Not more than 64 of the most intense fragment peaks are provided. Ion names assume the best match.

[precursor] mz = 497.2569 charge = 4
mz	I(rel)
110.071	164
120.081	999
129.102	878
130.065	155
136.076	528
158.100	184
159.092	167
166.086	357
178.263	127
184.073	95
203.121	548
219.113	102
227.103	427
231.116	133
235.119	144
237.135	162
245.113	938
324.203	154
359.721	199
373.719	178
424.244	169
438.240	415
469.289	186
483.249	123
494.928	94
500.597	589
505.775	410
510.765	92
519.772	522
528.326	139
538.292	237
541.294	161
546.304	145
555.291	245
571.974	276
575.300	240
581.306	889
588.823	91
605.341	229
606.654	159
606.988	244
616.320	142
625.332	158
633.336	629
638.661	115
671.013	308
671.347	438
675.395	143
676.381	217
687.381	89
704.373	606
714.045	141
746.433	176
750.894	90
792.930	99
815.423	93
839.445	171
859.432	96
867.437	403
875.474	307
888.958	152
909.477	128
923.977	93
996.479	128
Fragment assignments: 120.08 -> F immonium, 136.08 -> Y immonium, 219.11 -> int. FA, 227.10 -> y2-H2O, 245.11 -> y2, 373.72 -> b7++, 438.24 -> b8++, 500.60 -> b13+++, 510.77 -> b9-H2O++, 519.77 -> b9++, 528.33 -> b5, 538.29 -> b14+++, 546.30 -> int. FRLE, 555.29 -> b10++, 581.31 -> b15+++, 625.33 -> y5-H2O, 675.40 -> b6, 746.43 -> b7, 859.43 -> y7-H2O, 875.47 -> b8
Assignment: SGRKVFAEYASFRLEPE (confident, 99%)
Precursor error: -1.1 ppm; Bonds covered: 9 of 16; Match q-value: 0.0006; Organism: Homo sapiens; Neutral mass: 1984.998 Da

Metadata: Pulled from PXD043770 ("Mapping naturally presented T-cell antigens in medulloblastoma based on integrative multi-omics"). Species sampled: Homo sapiens. Experimental condition: material: brain tumor tissue; clinical group: medulloblastoma; extract: HLA class II immunoprecipitation (Tü39 and L243). Digestion protocol: none (no protease). For these measurements the instrument was Orbitrap Fusion Lumos and fragmentation was done by HCD.